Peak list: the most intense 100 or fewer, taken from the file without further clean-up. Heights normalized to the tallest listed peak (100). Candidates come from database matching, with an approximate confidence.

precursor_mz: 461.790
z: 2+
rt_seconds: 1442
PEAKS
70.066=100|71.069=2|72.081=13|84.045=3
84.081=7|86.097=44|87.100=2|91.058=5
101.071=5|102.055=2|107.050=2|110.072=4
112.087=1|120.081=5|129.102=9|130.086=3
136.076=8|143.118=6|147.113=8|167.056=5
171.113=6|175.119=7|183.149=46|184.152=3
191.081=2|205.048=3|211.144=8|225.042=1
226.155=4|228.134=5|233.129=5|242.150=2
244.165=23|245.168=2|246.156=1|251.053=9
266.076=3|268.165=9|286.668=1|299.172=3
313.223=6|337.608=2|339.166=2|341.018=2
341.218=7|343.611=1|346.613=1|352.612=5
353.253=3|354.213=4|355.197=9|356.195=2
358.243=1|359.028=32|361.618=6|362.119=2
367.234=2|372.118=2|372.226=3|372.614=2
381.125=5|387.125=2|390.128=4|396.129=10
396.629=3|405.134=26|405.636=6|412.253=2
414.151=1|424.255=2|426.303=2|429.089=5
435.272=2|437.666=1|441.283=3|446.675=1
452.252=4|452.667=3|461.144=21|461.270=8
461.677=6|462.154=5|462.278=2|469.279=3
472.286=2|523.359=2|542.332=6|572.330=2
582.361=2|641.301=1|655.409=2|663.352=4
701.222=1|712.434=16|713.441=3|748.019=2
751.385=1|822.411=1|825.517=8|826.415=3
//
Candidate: PLGLGLQPK
Match probability: 0.99
Calculated mass: 921.5648 Da
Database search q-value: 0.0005
Protein's organism: Plasmodium falciparum
Neutral mass: 921.565 Da
Residues the ladder does not order: G5-L6
Fragment matches:
P immonium: 70.066
P immonium isotope: 71.069
Q-NH3 immonium: 84.045
K-NH3 immonium: 84.081
L/I immonium: 86.097
L/I immonium isotope: 87.100
Q immonium: 101.071
y1-H2O: 129.102
y1-NH3: 130.086
internal LG-CO: 143.118
y1: 147.113
internal LG: 171.113
a2: 183.149
a2 isotope: 184.152
b2: 211.144
y2-H2O: 226.155
internal GLG: 228.134
internal LQ: 242.150
y2: 244.165
y2 isotope: 245.168
b3: 268.165
internal GLQ: 299.172
internal LGLG: 341.218
y3-H2O: 354.213
y3-NH3: 355.197
y3: 372.226
internal LGLQ: 412.253
y5: 542.332
y6: 655.409
y7: 712.434
y7 isotope: 713.441
y8: 825.517

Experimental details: This one is from Plasmodium falciparum 3D7. The digestion used trypsin. Instrument: Q Exactive HF, HCD.